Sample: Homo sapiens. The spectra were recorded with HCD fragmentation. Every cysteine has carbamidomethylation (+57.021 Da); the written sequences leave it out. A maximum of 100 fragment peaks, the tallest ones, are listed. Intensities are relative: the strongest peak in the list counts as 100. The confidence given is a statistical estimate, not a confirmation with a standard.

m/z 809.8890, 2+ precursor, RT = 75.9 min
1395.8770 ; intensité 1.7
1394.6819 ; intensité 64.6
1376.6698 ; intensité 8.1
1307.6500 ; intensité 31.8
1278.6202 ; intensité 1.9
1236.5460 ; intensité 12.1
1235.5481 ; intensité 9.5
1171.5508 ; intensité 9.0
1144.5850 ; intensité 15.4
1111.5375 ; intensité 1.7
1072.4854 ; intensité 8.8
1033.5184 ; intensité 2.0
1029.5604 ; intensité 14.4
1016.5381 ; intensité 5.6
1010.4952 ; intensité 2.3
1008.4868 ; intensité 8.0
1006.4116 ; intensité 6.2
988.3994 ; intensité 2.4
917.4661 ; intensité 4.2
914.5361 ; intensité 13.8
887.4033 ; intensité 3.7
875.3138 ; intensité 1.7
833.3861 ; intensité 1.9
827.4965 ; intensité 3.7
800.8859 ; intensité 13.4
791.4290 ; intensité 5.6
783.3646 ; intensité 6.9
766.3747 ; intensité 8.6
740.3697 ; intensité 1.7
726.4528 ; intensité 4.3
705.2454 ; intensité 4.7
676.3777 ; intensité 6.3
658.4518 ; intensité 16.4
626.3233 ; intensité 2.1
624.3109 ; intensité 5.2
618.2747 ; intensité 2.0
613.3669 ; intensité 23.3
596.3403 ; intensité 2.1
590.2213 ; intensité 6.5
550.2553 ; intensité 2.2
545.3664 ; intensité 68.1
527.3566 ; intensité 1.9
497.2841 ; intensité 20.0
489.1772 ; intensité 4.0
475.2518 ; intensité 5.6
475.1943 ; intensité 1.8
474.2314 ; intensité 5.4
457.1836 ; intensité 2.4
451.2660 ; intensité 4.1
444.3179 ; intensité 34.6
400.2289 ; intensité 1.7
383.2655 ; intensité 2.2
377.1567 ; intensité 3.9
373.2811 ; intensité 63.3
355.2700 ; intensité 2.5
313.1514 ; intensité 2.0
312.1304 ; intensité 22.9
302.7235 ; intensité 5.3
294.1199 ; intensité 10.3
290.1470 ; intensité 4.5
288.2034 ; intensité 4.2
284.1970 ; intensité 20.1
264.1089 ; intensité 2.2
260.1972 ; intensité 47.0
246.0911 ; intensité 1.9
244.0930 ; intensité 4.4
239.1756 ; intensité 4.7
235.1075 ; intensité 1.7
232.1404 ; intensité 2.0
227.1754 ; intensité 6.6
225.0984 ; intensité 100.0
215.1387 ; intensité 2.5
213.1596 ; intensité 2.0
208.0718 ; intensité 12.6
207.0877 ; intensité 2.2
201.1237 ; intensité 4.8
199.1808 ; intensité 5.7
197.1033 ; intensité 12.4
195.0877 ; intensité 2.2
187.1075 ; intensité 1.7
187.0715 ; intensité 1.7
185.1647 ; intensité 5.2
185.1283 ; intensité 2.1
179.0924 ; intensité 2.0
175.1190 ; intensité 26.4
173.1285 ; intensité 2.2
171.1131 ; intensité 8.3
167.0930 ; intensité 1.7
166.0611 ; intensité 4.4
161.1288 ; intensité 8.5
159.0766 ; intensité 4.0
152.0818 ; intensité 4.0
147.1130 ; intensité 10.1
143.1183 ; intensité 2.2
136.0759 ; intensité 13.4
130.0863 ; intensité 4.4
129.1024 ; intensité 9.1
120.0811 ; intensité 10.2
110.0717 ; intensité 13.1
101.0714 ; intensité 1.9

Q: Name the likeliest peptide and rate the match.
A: SHSYDDSTLPLIDR
Conf.: 0.99

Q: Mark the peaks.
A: 175.12: y1, 290.15: y2, 613.37: y5, 726.45: y6, 827.50: y7, 914.54: y8, 1029.56: y9, 1144.59: y10, 1307.65: y11, 1394.68: y12, 766.37: y13++, 225.10: b2, 312.13: b3, 475.19: b4, 590.22: b5, 705.25: b6, 1006.41: b9, 596.34: y5-NH3, 1376.67: y12-H2O, 207.09: b2-H2O, 294.12: b3-H2O, 457.18: b4-H2O, 875.31: b8-H2O, 988.40: b9-H2O, 197.10: a2, 800.89: precursor-H2O++, 199.18: int. LI-CO, 215.14: int. TL, 227.18: int. LI, 110.07: Imm-H, 136.08: Imm-Y

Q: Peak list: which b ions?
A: b2, b3, b4, b5, b6 and b9.

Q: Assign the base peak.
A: The peak at m/z 225.0984 is assigned to b2, which represents the first 2 residues (SH), charge 1+.

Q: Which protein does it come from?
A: Catenin delta-1 (CTNND1, O60716), residues 862 to 875.